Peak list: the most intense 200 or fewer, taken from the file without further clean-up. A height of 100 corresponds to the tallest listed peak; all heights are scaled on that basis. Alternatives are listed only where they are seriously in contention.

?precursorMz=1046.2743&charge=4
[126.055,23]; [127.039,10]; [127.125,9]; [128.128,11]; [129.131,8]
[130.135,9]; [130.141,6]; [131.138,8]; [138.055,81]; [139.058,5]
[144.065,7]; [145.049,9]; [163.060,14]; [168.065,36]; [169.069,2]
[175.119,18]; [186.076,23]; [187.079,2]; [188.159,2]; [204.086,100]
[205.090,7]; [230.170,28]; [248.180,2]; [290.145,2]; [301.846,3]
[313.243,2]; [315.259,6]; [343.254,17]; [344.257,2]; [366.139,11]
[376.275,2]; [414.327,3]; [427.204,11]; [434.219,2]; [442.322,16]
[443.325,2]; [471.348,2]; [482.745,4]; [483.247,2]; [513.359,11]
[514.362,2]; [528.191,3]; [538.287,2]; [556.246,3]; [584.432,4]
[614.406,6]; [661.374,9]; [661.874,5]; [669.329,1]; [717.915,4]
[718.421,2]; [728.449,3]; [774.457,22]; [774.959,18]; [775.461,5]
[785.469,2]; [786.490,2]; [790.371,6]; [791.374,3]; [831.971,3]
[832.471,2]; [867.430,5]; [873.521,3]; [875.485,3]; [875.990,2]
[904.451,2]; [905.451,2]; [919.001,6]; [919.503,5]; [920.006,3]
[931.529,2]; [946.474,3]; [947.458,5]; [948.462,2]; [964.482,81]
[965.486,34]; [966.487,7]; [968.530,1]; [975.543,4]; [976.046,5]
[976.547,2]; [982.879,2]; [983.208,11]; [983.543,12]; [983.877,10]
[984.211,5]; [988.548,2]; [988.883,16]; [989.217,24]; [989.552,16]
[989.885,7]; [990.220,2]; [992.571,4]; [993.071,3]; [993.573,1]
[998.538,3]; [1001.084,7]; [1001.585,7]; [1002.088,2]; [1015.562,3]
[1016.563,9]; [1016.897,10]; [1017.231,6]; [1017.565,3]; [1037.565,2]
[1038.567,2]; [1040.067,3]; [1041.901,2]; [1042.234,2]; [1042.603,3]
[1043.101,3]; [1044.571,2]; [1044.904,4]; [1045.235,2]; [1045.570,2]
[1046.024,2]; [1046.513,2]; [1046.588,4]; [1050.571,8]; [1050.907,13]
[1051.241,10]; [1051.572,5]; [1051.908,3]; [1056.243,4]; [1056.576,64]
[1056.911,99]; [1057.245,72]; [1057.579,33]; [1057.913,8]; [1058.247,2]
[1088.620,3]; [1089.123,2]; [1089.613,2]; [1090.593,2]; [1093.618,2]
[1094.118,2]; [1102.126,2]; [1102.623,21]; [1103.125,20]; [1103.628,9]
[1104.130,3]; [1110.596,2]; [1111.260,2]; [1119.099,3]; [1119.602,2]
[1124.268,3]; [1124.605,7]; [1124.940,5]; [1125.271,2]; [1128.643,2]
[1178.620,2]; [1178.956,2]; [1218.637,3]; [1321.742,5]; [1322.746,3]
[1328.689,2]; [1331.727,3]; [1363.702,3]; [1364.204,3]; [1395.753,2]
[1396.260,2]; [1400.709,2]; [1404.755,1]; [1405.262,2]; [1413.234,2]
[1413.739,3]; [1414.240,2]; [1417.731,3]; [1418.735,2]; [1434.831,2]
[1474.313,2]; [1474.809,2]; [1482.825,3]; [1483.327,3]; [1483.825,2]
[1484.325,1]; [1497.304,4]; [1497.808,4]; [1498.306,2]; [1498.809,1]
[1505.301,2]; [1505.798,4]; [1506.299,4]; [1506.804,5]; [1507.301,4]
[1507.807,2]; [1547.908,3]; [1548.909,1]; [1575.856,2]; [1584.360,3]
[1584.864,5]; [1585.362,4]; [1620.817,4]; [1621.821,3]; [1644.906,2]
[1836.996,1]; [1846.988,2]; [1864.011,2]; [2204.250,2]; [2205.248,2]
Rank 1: [+229.1629]-LVATN[+1216.4229]GTELSSDLLK[+229.1629]PPTIEHDR selected as M+1
P(correct): 0.90
Modified residues: a TMT 6/10/11-plex tag on the N-terminus, an N-glycan of composition HexNAc2Hex5 on N5 and a TMT 6/10/11-plex tag on K15
Formula: C170[13C]8H296N34[15N]2O77
Backbone bonds with an ion: 21 of 22
From protein: Hemocyanin type 2 (A0A7R6MNQ8)
Protein positions: 2847-2869
Measured neutral mass: 4181.068 Da (M+1 peak)
Residues whose order the peaks leave open: P17-T18
Peak assignments: 204.086 oxonium HexNAc; 1056.911 Y1+++ M+1; 138.055 oxonium HexNAc fragment; 964.482 y8; 1057.245 Y1+++ M+2; 1056.576 Y1+++; 168.065 oxonium HexNAc-2H2O; 965.486 y8 M+1; 1057.579 Y1+++ M+3; 230.170 cleaved tag; 989.217 Y0+++ M+1; 186.076 oxonium HexNAc-H2O; 774.457 y11++; 175.119 y1; 774.959 y11++ M+1; 343.254 b1; 989.552 Y0+++ M+2; 988.883 Y0+++; 442.322 b2; 513.359 b3; 366.139 oxonium HexHexNAc; 128.128 reporter; 427.204 y3; 661.374 y9++; 130.135 reporter; 1016.563 b8 M+1; 127.125 reporter; 129.131 reporter; 131.138 reporter; 966.487 y8 M+2; 989.885 Y0+++ M+3; 144.065 oxonium HexNAc fragment; 1124.605 Y2+++ M+1; 1001.084 b15++; 1001.585 b15++ M+1; 205.090 oxonium HexNAc M+1; 919.001 y14++; 614.406 b4; 315.259 a1; 130.141 reporter; 1321.742 y9; 947.458 y8-NH3; 867.430 y7; 1124.940 Y2+++ M+2; 1584.864 Y1++ M+1; 139.058 oxonium HexNAc fragment M+1; 919.503 y14++ M+1; 775.461 y11++ M+2; 976.046 y15++ M+1; 661.874 y9++ M+1; 584.432 internal LLK[+229.1629]; 717.915 y10++; 975.543 y15++; 482.745 y8++; 1585.362 Y1++ M+2; 992.571 b15-NH3++; 1417.731 b12; 1015.562 b8; 1017.565 b8 M+2; 875.485 y13++; 1584.360 Y1++; 1322.746 y9 M+1; 1124.268 Y2+++; 831.971 y12++; 1483.327 Y0++ M+1; 1040.067 y16++; 556.246 y4; 946.474 y8-H2O; 528.191 oxonium Hex2HexNAc; 1482.825 Y0++; 993.071 b15-NH3++ M+1; 920.006 y14++ M+2; 998.538 b8-NH3; 1547.908 y11; 728.449 b5; 414.327 a2; 1119.099 y18++; 785.469 b6; 344.257 b1 M+1; 483.247 y8++ M+1; 1418.735 b12 M+1; 169.069 oxonium HexNAc-2H2O M+1; 1395.753 b22++; 443.325 b2 M+1; 1434.831 y10; 1002.088 b15++ M+2; 514.362 b3 M+1; 1119.602 y18++ M+1; 1110.596 y18-NH3++; 1396.260 b22++ M+1; 718.421 y10++ M+1; 290.145 y2; 832.471 y12++ M+1; 948.462 y8-NH3 M+1; 875.990 y13++ M+1; 1125.271 Y2+++ M+3; 1128.643 b9; 1046.024 p++++; 471.348 internal LK[+229.1629]; 1483.825 Y0++ M+2; 1090.593 y17++; 434.219 y7++; 1400.709 b12-NH3; 187.079 oxonium HexNAc-H2O M+1; 976.547 y15++ M+2; 538.287 internal PPTIE; 1548.909 y11 M+1; 993.573 b15-NH3++ M+2; 669.329 y5; 1484.325 Y0++ M+3

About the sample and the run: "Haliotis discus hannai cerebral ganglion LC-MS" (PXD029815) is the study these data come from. The sample originates from Haliotis discus hannai. The proteins were cleaved with trypsin. Spectra from LTQ FT, fragmentation method HCD.